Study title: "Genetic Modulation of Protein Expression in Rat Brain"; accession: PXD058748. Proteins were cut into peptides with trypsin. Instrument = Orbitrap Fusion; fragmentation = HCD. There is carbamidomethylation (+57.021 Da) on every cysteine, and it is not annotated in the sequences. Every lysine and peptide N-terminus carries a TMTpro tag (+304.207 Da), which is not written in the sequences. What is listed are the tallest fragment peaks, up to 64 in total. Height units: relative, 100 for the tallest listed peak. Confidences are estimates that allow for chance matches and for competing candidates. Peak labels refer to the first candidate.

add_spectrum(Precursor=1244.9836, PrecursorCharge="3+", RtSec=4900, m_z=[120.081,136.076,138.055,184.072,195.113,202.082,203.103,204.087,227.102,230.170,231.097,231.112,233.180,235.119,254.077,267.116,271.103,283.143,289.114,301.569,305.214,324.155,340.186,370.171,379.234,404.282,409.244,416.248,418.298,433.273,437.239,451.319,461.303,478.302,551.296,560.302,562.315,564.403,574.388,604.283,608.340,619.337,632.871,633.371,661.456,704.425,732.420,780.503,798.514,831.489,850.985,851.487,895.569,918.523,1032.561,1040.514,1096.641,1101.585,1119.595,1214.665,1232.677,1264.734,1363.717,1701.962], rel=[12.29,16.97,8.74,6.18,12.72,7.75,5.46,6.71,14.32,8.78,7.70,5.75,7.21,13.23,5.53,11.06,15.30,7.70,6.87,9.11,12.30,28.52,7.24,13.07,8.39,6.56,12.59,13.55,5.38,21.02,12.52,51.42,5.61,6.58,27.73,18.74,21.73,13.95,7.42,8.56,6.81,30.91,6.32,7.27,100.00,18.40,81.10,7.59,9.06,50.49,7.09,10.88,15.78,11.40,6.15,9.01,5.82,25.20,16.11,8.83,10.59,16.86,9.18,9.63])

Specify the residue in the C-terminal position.
Lysine, written K.

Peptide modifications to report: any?
Negative.

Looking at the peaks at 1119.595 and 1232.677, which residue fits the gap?
Measured gap 113.082 versus residue mass 113.084: a match to leucine or isoleucine (L/I).

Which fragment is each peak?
[(451.32, "y1"), (564.40, "y2"), (661.46, "y3"), (798.51, "y4"), (895.57, "y5"), (1096.64, "y7"), (1264.73, "y9"), (632.87, "y9²⁺"), (850.99, "y13²⁺"), (433.27, "b1"), (562.32, "b2"), (619.34, "b3"), (732.42, "b4"), (831.49, "b5"), (918.52, "b6"), (1032.56, "b7"), (1119.60, "b8"), (1232.68, "b9"), (1363.72, "b10"), (780.50, "y4-H2O"), (1101.59, "b8-H2O"), (1214.67, "b9-H2O"), (704.43, "a4"), (184.07, "internal SN-H2O"), (195.11, "internal PP"), (202.08, "internal SN"), (203.10, "internal TE-CO"), (227.10, "internal EP"), (231.10, "internal TE"), (235.12, "internal PH"), (271.10, "internal SNS-H2O"), (289.11, "internal SNS"), (324.16, "internal EPP"), (340.19, "internal PEL"), (370.17, "internal PANS"), (437.24, "internal PPEL"), (604.28, "internal PANSPH"), (120.08, "imm F"), (136.08, "imm Y"), (305.21, "intact tag"), (633.37, "y9²⁺ 13C"), (851.49, "y13²⁺ 13C")]

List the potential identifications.
QEGIVSNSIMYFTEEPPELPANSPHPLK
Est. probability: 0.99

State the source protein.
H(+)/Cl(-) exchange transporter 4 (Clcn4, P51794), residues 652 to 679.